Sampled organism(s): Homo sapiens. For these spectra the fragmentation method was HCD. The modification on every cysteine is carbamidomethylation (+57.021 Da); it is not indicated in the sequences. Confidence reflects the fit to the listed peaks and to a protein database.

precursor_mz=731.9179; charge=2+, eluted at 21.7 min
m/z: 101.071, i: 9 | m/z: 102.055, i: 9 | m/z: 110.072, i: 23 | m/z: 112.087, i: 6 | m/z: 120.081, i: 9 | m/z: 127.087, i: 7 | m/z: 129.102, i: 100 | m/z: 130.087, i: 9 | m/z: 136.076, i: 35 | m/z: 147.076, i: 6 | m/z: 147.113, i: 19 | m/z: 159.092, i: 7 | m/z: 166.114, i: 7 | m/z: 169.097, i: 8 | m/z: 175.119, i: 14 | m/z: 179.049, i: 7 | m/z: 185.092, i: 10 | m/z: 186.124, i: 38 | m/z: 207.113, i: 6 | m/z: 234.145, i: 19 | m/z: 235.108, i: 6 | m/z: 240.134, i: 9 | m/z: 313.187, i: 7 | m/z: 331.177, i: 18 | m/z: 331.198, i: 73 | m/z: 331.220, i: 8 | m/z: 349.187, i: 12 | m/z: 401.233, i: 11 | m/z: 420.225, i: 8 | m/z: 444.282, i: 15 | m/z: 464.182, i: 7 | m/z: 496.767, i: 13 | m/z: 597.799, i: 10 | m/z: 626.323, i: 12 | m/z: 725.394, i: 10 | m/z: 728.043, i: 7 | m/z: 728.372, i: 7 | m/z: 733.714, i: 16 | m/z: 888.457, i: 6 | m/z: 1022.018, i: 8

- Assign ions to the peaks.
  * 147.113 = y1 +K
* 234.145 = y2 +S
* 331.198 = y3 +P
* 444.282 = y4 +L
* 186.124 = b2 +GK
* 349.187 = b3 +Y
* 420.225 = b4 +A
* 129.102 = y1-H2O
* 130.087 = y1-NH3
* 313.187 = y3-H2O
* 169.097 = b2-NH3
* 331.177 = b3-H2O
* 888.457 = b9-H2O
* 185.092 = int PS
* 207.113 = int YA-CO
* 235.108 = int YA
* 101.071 = imm Q
* 136.076 = imm Y

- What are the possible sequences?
  GKYAATSQVLLPSK (prob. 99%)